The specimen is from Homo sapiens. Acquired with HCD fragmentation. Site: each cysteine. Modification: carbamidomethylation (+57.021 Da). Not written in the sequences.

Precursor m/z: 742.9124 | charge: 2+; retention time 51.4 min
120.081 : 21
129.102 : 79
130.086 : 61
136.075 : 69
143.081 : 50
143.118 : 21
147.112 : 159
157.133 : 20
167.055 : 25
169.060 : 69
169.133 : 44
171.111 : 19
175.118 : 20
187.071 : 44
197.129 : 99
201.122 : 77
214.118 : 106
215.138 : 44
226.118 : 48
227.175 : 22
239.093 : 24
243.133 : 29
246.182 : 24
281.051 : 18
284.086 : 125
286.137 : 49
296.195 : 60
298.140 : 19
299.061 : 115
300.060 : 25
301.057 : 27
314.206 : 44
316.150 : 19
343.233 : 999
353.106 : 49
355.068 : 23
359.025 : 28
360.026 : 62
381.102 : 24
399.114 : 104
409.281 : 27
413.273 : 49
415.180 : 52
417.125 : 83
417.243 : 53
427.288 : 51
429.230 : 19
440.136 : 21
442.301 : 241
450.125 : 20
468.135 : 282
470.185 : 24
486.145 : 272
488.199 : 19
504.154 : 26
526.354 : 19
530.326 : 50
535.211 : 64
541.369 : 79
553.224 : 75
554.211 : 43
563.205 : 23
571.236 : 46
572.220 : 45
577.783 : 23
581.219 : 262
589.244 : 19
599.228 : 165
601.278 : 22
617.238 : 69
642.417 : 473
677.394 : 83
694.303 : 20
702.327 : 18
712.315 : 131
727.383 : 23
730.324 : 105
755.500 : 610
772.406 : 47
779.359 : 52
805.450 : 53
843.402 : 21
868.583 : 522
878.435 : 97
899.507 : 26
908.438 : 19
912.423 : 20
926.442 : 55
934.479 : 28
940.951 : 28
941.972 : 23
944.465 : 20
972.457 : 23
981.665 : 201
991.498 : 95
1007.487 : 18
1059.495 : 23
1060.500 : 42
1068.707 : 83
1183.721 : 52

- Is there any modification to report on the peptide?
  Negative.

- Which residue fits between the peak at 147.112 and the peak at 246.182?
  A gap of 99.070 fits valine (V), residue mass 99.068.

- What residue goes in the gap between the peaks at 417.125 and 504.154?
  The gap amounts to 87.029; the matching residue is serine (S) at residue mass 87.032.

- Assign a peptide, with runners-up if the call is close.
  EGDDSLLITVVPVK
Reliability: very strong, 99%

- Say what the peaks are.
  343.233 → y3
755.500 → y7
868.583 → y8
642.417 → y6
486.145 → b5-H2O
442.301 → y4
981.665 → y9
599.228 → b6-H2O
147.112 → y1
712.315 → b7-H2O
284.086 → b3-H2O
730.324 → b7
399.114 → b4-H2O
197.129 → internal-VP
417.125 → b4
1068.707 → y10
541.369 → y5
129.102 → y1-H2O
201.122 → internal-SL
169.060 → b2-H2O
617.238 → b6
130.086 → y1-NH3
296.195 → internal-VVP
926.442 → b9-H2O
1183.721 → y11
427.288 → internal-SLLI
413.273 → internal-ITVV
187.071 → b2
169.133 → internal-VP-CO
215.138 → internal-IT
314.206 → internal-SLL
504.154 → b5
246.182 → y2
227.175 → internal-LL
843.402 → b8
944.465 → b9
589.244 → a6
429.230 → internal-DSLL
316.150 → internal-DSL
298.140 → internal-DSL-H2O
702.327 → a7

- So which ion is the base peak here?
  Peak at m/z 343.233, assigned y3: the last 3 residues (PVK), charge 1+.

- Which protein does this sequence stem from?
  Nexilin (NEXN, Q0ZGT2), residues 164 to 177.